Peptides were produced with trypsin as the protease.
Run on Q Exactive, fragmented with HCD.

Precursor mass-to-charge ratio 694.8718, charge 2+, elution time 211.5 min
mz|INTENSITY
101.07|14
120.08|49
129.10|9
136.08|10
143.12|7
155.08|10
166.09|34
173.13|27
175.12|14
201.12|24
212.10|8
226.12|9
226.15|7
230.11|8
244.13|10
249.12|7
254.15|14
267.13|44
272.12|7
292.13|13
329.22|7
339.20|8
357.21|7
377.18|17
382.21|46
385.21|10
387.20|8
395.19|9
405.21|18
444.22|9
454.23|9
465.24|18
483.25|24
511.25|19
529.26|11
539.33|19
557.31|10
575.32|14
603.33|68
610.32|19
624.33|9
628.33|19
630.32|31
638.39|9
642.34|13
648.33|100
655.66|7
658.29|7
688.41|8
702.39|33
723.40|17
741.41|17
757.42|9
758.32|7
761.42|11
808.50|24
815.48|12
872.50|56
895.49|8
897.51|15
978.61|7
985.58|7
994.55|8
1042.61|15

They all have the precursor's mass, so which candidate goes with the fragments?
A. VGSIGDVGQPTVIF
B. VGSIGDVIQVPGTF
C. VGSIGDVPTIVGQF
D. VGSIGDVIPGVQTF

Candidate D.

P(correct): 0.99
What each peak is: 166.09: y1 | 267.13: y2 | 395.19: y3 | 648.33: y6 | 761.42: y7 | 244.13: b3 | 357.21: b4 | 529.26: b6 | 628.33: b7 | 741.41: b8 | 895.49: b10 | 994.55: b11 | 249.12: y2-H2O | 377.18: y3-H2O | 630.32: y6-H2O | 226.12: b3-H2O | 339.20: b4-H2O | 511.25: b6-H2O | 610.32: b7-H2O | 723.40: b8-H2O | 129.10: a2 | 329.22: a4 | 155.08: int. PG | 173.13: int. SI-CO | 201.12: int. SI | 212.10: int. QT-H2O | 230.11: int. QT | 254.15: int. PGV | 272.12: int. GDV | 382.21: int. PGVQ | 385.21: int. IGDV | 483.25: int. PGVQT | 101.07: immonium Q | 120.08: immonium F